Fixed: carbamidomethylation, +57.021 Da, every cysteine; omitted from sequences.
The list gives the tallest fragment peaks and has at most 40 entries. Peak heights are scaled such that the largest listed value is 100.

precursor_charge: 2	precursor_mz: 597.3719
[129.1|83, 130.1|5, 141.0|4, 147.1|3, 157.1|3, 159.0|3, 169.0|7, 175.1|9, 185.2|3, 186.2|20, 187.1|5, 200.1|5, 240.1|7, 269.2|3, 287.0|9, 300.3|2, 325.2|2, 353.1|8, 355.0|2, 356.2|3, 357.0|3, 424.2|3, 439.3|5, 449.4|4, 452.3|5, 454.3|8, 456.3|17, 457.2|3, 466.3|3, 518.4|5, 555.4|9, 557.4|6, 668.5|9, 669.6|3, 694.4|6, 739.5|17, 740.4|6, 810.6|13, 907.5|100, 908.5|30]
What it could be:
1. TGKPAALVPLAR (0.99)
Theoretical neutral mass: 1192.7292 Da
Intensity explained: 58%
Protein match: Oxppcycle protein OpcA (opcA, I7G8F6)
Protein positions: 259-270
Taxon: Mycolicibacterium smegmatis
Precursor neutral mass: 1192.729 Da
Annotated peaks:
| m/z | ion |
|---|---|
| 141.0 | b2-H2O+ |
| 157.1 | y1-H2O+ |
| 159.0 | b2+ |
| 175.1 | y1+ |
| 269.2 | b3-H2O+ |
| 287.0 | b3+ |
| 356.2 | a4+ |
| 439.3 | y4-NH3+ |
| 454.3 | y9++ |
| 456.3 | y4+ |
| 457.2 | y4+ isotope |
| 518.4 | y10++ |
| 555.4 | y5+ |
| 668.5 | y6+ |
| 669.6 | y6+ isotope |
| 739.5 | y7+ |
| 740.4 | y7+ isotope |
| 810.6 | y8+ |
| 907.5 | y9+ |
| 908.5 | y9+ isotope |

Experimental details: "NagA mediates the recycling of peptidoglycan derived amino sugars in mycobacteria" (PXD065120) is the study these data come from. This one is from Mycolicibacterium smegmatis. Digestion protease: trypsin. The experiment used Orbitrap Fusion as its mass spectrometer. MS2 resolution: low (0.5 m/z tolerance).